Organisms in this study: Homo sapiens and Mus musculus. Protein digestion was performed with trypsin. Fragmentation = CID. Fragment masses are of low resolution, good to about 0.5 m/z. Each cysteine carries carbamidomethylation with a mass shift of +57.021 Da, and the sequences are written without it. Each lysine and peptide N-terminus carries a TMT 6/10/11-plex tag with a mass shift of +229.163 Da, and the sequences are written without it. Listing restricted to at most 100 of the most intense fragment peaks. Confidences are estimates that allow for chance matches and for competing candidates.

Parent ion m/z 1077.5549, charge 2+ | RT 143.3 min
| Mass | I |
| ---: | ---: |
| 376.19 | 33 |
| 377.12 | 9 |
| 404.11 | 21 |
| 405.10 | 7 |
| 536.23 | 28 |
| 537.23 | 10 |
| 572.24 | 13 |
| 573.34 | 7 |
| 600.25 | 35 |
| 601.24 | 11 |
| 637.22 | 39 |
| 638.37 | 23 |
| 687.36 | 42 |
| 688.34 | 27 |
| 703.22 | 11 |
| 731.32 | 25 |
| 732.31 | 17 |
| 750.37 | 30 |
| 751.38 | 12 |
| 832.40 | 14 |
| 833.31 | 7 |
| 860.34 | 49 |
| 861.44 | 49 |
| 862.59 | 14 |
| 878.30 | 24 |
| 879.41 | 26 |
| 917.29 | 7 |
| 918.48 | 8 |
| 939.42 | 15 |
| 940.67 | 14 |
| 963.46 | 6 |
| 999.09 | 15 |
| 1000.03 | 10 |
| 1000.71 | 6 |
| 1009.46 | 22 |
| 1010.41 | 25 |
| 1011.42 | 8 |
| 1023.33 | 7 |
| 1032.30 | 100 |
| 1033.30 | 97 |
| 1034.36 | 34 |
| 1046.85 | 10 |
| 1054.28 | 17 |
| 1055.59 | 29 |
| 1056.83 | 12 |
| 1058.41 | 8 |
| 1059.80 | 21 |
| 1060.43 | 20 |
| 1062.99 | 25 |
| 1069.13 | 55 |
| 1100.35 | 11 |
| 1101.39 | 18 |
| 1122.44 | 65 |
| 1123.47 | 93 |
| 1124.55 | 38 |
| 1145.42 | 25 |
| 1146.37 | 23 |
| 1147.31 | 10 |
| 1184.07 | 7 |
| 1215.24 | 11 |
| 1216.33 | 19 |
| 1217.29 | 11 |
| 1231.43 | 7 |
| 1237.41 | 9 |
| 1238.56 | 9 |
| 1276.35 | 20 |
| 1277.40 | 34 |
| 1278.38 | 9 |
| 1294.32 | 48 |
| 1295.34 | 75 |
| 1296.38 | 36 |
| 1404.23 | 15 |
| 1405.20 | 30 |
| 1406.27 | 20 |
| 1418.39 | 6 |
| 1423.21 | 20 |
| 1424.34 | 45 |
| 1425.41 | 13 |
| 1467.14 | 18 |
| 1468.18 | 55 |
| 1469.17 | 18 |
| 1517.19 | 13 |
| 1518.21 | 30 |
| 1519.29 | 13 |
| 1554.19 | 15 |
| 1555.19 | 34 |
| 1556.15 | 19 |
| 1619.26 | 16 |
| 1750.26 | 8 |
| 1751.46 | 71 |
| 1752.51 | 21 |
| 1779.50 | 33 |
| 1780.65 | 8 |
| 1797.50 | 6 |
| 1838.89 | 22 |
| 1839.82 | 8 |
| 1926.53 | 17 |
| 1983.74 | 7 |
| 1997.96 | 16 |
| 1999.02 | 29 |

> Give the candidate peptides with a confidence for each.
SSPVMEGDLMQLTCK
Reliability: 99%

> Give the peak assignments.
376.19 → y1 or a2
404.11 → b2
405.10 → b2 isotope
536.23 → y2
537.23 → y2 isotope
572.24 → a4
600.25 → b4
601.24 → b4 isotope
637.22 → y3
703.22 → a5 or y10-H2O^2
731.32 → b5
750.37 → y4
751.38 → y4 isotope
832.40 → a6
860.34 → b6
878.30 → y5
917.29 → b7
1009.46 → y6
1032.30 → b8
1122.44 → y7
1145.42 → b9
1237.41 → y8
1276.35 → b10
1294.32 → y9

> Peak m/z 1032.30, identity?
Identity of m/z 1032.30: b8 - the first 8 residues (SSPVMEGD), charge 1+.

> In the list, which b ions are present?
b2, b4, b5, b6, b7, b8, b9 and b10.

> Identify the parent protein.
Cell adhesion molecule 2 (CADM2, Q8N3J6, Homo sapiens), residues 133 to 147 (other genes whose proteins hold it: 1).

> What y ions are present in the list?
y2, y3, y4, y5, y6, y7, y8 and y9.